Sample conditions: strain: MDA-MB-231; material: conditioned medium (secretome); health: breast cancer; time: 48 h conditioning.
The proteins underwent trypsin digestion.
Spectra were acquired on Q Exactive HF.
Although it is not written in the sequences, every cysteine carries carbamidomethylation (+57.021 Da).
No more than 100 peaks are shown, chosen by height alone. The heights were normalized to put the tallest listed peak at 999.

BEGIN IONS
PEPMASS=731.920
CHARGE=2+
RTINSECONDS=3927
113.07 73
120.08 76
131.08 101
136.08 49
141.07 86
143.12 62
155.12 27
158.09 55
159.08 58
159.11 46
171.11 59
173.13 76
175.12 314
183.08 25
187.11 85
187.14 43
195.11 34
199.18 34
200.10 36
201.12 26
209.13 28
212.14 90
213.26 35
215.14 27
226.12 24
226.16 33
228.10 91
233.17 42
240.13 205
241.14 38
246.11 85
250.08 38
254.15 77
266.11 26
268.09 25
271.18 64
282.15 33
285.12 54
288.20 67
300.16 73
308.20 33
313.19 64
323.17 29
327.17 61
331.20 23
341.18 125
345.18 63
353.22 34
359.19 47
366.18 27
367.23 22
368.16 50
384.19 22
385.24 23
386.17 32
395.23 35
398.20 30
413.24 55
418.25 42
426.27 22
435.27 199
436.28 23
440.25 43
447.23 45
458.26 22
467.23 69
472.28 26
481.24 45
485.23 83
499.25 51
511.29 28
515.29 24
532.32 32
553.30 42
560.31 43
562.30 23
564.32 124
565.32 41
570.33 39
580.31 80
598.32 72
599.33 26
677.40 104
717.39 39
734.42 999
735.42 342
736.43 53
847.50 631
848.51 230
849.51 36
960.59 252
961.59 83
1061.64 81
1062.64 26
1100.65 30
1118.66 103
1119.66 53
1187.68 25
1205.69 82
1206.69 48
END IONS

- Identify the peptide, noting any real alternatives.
  GTVSGTLIGLEFIR
Conf.: confident

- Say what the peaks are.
  120.08 [Imm-F] | 131.08 [a2] | 141.07 [b2-H2O] | 143.12 [internal-IG-CO] | 158.09 [y1-NH3] | 159.08 [b2] | 159.11 [internal-VS-CO] | 171.11 [internal-IG] | 173.13 [internal-TV-CO] | 175.12 [y1] | 187.11 [internal-VS] | 187.14 [internal-TL-CO] | 201.12 [internal-TV] | 215.14 [internal-TL] | 228.10 [internal-SGT-H2O] | 240.13 [b3-H2O] | 241.14 [b3-H2O isotope] | 246.11 [internal-SGT] | 271.18 [y2-NH3] | 282.15 [internal-GLE-H2O] | 288.20 [y2] | 300.16 [internal-GLE] | 327.17 [b4-H2O] | 345.18 [b4] | 359.19 [internal-SGTL] | 384.19 [b5-H2O] | 385.24 [internal-GTLI] | 413.24 [internal-IGLE] | 418.25 [y3-NH3] | 435.27 [y3] | 436.28 [y3 isotope] | 447.23 [internal-GLEF] | 485.23 [b6-H2O] | 564.32 [y4] | 565.32 [y4 isotope] | 598.32 [b7-H2O] | 599.33 [b7-H2O isotope] | 677.40 [y5] | 717.39 [y6-NH3] | 734.42 [y6] | 735.42 [y6 isotope] | 736.43 [y6 2nd isotope] | 847.50 [y7] | 848.51 [y7 isotope] | 849.51 [y7 2nd isotope] | 960.59 [y8] | 961.59 [y8 isotope] | 1061.64 [y9] | 1062.64 [y9 isotope] | 1100.65 [y10-H2O] | 1118.66 [y10] | 1119.66 [y10 isotope] | 1187.68 [y11-H2O] | 1205.69 [y11] | 1206.69 [y11 isotope]

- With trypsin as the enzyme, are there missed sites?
  None present.

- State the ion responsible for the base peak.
  The ion at m/z 734.42 is y6, corresponding to the last 6 residues (GLEFIR), charge 1+.